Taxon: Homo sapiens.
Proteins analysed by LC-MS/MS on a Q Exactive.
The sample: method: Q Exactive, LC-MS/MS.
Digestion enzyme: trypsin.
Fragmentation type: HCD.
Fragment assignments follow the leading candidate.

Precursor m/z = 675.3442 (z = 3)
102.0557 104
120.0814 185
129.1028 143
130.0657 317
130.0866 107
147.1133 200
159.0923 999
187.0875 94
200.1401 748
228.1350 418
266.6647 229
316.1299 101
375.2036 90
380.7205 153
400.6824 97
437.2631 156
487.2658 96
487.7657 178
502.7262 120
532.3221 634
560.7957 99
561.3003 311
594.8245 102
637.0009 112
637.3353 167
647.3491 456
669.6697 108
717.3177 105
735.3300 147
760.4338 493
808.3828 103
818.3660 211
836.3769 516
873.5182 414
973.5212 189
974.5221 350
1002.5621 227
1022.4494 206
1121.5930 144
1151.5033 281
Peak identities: [(147.1133, "y1"), (532.3221, "y4"), (266.6647, "y4^2"), (647.3491, "y5"), (760.4338, "y6"), (380.7205, "y6^2"), (873.5182, "y7"), (437.2631, "y7^2"), (1002.5621, "y8"), (594.8245, "y9^2"), (637.0009, "y16^3"), (735.3300, "b7"), (836.3769, "b8"), (1022.4494, "b9"), (1151.5033, "b10"), (129.1028, "y1-H2O"), (130.0866, "y1-NH3"), (717.3177, "b7-H2O"), (818.3660, "b8-H2O"), (502.7262, "b9-H2O^2"), (808.3828, "a8"), (669.6697, "prec-NH3^3"), (316.1299, "int(WE)"), (102.0557, "imm(E)"), (159.0923, "imm(W)"), (637.3353, "y16^3 M+1")]
Possible peptides:
* DRSSTTSTWELLDQRTK (very high)
Formula: C84H138N26O32
Theoretical neutral mass: 2022.9970 Da
Explained intensity: 67%
Bond coverage: 9 of 16
Source protein: Probable cysteine--tRNA ligase, mitochondrial (CARS2, Q9HA77)
Position in protein: 542-558
Taxon: Homo sapiens
Neutral mass: 2023.011 Da